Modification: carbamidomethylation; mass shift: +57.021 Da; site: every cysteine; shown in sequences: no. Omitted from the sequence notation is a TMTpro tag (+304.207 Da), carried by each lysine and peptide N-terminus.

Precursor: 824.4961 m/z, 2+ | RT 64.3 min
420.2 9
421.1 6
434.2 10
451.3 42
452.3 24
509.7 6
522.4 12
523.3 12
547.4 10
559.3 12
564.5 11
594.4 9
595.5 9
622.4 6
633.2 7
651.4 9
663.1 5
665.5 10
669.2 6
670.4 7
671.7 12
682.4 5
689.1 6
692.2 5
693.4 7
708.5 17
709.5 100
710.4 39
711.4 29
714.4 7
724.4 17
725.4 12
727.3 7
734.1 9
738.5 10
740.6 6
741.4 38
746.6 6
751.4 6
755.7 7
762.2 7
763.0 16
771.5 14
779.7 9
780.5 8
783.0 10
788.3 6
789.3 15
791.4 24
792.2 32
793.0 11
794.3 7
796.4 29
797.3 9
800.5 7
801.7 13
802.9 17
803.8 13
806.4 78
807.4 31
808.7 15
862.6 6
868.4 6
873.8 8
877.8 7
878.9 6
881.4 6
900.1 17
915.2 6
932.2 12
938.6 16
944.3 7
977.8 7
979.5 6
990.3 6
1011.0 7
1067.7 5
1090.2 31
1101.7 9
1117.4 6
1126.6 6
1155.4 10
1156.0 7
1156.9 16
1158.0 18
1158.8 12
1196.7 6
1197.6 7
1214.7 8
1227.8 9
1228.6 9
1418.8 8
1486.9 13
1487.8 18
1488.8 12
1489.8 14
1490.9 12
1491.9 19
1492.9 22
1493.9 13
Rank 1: ELYLSSSLK
Estimated confidence: 90%
Runners-up: nothing close
PTMs: only the fixed ones
Theoretical neutral mass: 1646.9740 Da
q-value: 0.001
Species: Homo sapiens
Peak annotations:
434.2: b1
451.3: y1
547.4: b2
564.5: y2
651.4: y3
682.4: a3
738.5: y4
938.6: y6
979.5: b6-H2O
1101.7: y7
1196.7: y8-H2O
1214.7: y8

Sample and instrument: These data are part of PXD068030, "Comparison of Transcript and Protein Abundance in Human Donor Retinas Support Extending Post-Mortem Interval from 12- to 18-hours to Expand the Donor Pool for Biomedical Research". Sample species: Homo sapiens. The peptides result from digestion with trypsin. Which instrument and fragmentation? Orbitrap Eclipse and CID. Low-resolution MS/MS; allow 0.5 m/z on fragment masses.